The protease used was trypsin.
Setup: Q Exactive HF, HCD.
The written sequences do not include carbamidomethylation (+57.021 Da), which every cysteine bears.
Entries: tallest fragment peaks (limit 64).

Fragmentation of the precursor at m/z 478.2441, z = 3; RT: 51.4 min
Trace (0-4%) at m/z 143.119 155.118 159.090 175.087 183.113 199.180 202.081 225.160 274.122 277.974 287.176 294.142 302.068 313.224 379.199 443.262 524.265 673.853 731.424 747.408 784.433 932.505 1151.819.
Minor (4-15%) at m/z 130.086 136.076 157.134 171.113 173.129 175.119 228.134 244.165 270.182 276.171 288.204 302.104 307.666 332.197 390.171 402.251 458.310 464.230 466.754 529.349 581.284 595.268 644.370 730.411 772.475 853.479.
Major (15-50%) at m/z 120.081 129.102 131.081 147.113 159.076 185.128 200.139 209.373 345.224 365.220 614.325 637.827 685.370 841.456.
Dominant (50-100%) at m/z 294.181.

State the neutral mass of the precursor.
By the relation M = (m/z − 1.00728) × 3, M is 1431.710 Da.

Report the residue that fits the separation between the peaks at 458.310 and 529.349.
Gap of 71.039 observed, consistent with residue mass 71.037 for alanine (A).

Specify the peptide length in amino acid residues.
It contains 13 residues.

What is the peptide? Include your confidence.
- SALNDCKDAIGIR	99%

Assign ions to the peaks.
a2	131.081
b2	159.076
y1	175.119
a3	244.165
y2	288.204
y3	345.224
y4	458.310
y8^2	466.754
y9^2	524.265
y5	529.349
y10^2	581.284
y11^2	637.827
y6	644.370
y7	772.475
y8	932.505

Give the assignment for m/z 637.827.
m/z: 637.827 | Ion: y11^2 | Description: the last 11 residues (LNDCKDAIGIR), charge 2+

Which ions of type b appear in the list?
b2.

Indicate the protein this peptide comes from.
GTP pyrophosphokinase (BSQ49_09410, A0A3S6QQS8, Liquorilactobacillus hordei), residues 66 to 78.